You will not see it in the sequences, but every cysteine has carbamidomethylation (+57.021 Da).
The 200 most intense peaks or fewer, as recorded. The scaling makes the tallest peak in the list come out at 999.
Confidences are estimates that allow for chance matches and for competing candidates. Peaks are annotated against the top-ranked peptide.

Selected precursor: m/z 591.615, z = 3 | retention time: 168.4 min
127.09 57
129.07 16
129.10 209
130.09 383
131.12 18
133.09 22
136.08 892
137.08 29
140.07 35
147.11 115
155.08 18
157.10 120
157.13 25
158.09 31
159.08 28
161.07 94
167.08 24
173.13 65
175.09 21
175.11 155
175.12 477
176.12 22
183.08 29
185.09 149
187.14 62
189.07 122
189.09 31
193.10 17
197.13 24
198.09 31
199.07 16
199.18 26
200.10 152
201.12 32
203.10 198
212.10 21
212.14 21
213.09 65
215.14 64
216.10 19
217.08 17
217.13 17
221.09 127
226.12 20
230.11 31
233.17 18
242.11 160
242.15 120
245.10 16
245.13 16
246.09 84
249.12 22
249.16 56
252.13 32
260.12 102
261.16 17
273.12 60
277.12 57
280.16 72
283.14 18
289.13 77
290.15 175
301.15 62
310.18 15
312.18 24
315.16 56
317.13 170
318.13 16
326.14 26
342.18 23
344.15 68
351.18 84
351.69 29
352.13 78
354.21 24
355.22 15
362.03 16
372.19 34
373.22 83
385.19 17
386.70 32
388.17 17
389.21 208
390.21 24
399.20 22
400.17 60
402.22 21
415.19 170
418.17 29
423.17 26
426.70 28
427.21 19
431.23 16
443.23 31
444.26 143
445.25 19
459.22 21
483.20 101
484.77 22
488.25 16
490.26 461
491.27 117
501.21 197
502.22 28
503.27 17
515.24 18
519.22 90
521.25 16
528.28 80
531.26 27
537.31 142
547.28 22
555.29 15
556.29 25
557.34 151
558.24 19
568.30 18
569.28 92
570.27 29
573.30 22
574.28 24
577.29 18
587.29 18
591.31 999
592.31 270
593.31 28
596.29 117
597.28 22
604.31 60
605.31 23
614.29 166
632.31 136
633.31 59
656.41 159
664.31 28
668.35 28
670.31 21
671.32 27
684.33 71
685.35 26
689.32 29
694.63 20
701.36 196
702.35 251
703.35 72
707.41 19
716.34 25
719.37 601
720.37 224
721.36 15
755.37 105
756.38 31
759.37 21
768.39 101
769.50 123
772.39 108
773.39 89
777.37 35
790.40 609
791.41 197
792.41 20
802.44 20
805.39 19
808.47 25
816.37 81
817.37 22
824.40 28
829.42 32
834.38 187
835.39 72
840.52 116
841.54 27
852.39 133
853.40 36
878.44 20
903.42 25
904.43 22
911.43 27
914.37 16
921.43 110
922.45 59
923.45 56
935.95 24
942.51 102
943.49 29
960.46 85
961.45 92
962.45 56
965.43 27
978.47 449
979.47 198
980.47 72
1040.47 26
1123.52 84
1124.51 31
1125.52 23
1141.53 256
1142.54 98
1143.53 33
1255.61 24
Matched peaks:
- 175.12: y1 +R
- 290.15: y2 +D
- 389.21: y3 +V
- 490.26: y4 +T
- 719.37: y6 +QT
- 790.40: y7 +A
- 978.47: y9 +GM
- 1141.53: y10 +Y
- 203.10: b2 +TT
- 260.12: b3 +G
- 519.22: b6 +MGA
- 632.31: b7 +I
- 852.39: b9 +YG
- 158.09: y1-NH3
- 273.12: y2-NH3
- 372.19: y3-NH3
- 573.30: y5-H2O
- 574.28: y5-NH3
- 701.36: y6-H2O
- 702.35: y6-NH3
- 351.18: y6-H2O++
- 772.39: y7-H2O
- 386.70: y7-H2O++
- 960.46: y9-H2O
- 961.45: y9-NH3
- 1123.52: y10-H2O
- 1124.51: y10-NH3
- 185.09: b2-H2O
- 242.11: b3-H2O
- 501.21: b6-H2O
- 614.29: b7-H2O
- 777.37: b8-H2O
- 834.38: b9-H2O
- 965.43: b10-H2O
- 175.11: a2
- 824.40: a9
- 129.07: internal-GA
- 159.08: internal-TG
- 161.07: internal-GM-CO
- 173.13: internal-TV-CO
- 189.07: internal-GM
- 193.10: internal-YG-CO
- 200.10: internal-AQ
- 201.12: internal-TV
- 212.10: internal-QT-H2O
- 221.09: internal-YG
- 230.11: internal-QT
- 242.15: internal-GAI
- 246.09: internal-GMG
- 283.14: internal-AQT-H2O
- 301.15: internal-AQT
- 317.13: internal-GMGA
- 352.13: internal-YGM
- 388.17: internal-GMAQ
- 423.17: internal-YGMA
- 136.08: Imm-Y
- 137.08: Imm-Y M+1
- 176.12: y1 M+1
- 318.13: internal-GMGA M+1
- 351.69: y6-H2O++ M+1
- 491.27: y4 M+1
- 502.22: b6-H2O M+1
- 633.31: b7 M+1
- 703.35: y6-NH3 M+1
- 720.37: y6 M+1
- 773.39: y7-H2O M+1
- 791.41: y7 M+1
- 792.41: y7 M+2
- 835.39: b9-H2O M+1
- 853.40: b9 M+1
- 962.45: y9-NH3 M+1
- 979.47: y9 M+1
- 980.47: y9 M+2
- 1125.52: y10-NH3 M+1
- 1142.54: y10 M+1
- 1143.53: y10 M+2
Hits: {"TTGMGAIYGMAQTTVDR": "99%"}
PTMs: none | Elemental formula: C73H121N21O26S2 | Calculated mass: 1771.8233 Da | Organism: Homo sapiens | Measured neutral mass: 1771.823 Da | Order taken from the database: M4-A6, Q12-T13

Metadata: Sample origin: Homo sapiens. Sample details: material: high-grade serous ovarian tumour tissue; clinical group: high-grade serous ovarian cancer. Enzyme used for proteolysis: trypsin. The fragments were produced by HCD.